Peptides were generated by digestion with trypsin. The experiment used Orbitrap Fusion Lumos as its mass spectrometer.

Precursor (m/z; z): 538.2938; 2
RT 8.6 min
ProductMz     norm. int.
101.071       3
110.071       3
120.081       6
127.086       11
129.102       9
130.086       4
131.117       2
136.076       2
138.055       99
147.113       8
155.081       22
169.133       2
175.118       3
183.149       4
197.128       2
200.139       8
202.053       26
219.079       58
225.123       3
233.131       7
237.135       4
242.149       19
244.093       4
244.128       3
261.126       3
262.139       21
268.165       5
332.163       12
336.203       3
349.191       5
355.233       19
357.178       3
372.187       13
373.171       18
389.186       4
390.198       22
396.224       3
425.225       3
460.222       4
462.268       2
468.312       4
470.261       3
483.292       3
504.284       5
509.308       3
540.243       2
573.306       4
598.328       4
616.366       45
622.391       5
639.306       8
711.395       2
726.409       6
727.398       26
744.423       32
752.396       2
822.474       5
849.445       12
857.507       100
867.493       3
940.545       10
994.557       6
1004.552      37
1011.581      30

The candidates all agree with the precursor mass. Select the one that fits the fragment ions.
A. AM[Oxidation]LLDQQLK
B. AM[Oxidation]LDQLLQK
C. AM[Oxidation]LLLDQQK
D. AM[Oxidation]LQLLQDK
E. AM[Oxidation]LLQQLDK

Option D. Matches (b and y ions) = 6 for A, 6 for B, 6 for C, 11 for D and 8 for E.

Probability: 85%
Next best: SMLQLLQDK (prob. 15%)
Fragment ions, assuming the first: 101.071 = immonium Q; 129.102 = y1-H2O; 130.086 = y1-NH3; 147.113 = y1; 155.081 = b2-CH4SO; 219.079 = b2; 233.131 = internal-M[Oxidation]L-CO; 242.149 = internal-LQ; 244.093 = internal-QD; 244.128 = y2-H2O; 261.126 = internal-M[Oxidation]L; 262.139 = y2; 268.165 = b3-CH4SO; 332.163 = b3; 355.233 = internal-LQL; 357.178 = internal-LQD; 372.187 = y3-H2O; 373.171 = y3-NH3; 389.186 = internal-M[Oxidation]LQ; 390.198 = y3; 396.224 = b4-CH4SO; 460.222 = b4; 470.261 = internal-LLQD; 483.292 = internal-QLLQ; 509.308 = b5-CH4SO; 573.306 = b5; 616.366 = y5; 622.391 = b6-CH4SO; 726.409 = y6-H2O; 727.398 = y6-NH3; 744.423 = y6; 857.507 = y7; 940.545 = y8-CH4SO; 1004.552 = y8